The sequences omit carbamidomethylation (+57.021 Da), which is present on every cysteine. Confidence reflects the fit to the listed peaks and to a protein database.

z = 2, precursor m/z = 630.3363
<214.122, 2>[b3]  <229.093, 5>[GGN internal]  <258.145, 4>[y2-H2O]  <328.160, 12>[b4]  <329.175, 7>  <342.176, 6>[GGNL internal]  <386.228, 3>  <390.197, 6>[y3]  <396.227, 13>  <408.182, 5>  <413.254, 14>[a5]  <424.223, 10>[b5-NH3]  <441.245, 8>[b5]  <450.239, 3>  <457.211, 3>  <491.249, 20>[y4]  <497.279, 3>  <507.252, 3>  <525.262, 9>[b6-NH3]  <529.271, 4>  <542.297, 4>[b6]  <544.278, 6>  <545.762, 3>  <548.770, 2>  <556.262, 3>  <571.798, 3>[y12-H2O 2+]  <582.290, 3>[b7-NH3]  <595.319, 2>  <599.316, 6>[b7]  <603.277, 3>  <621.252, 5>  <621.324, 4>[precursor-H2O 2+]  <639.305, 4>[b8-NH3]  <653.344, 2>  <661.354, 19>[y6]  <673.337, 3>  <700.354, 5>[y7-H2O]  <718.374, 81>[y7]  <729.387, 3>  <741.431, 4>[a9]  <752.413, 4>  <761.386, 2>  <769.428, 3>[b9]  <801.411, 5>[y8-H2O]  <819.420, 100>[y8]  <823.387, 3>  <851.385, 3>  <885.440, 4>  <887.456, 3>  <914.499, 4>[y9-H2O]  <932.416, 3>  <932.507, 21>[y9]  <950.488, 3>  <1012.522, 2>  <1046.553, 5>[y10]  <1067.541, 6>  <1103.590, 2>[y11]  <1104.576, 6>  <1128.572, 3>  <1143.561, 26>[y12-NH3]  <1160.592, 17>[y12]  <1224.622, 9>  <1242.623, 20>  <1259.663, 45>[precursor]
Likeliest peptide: VGGNLTGGITNEK
Match confidence: 99%
Elemental formula: C52H90N16O20
Calculated monoisotopic mass: 1258.6517 Da
Precursor mass error: +5.0 ppm
Share of listed intensity explained: 76%
Cleavages seen: 9 of 12
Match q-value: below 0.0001
Protein match: TonB-linked outer membrane protein, SusC/RagA family (SAMN05444388_102529, A0A1M5JH18)
Observed mass: 1258.658 Da
Order taken from the database: G8-I9, N11-K13

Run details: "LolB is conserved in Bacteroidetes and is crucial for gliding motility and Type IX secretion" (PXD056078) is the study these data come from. Origin (species): Flavobacterium johnsoniae. Digestion enzyme: trypsin. The spectra were recorded on timsTOF Pro.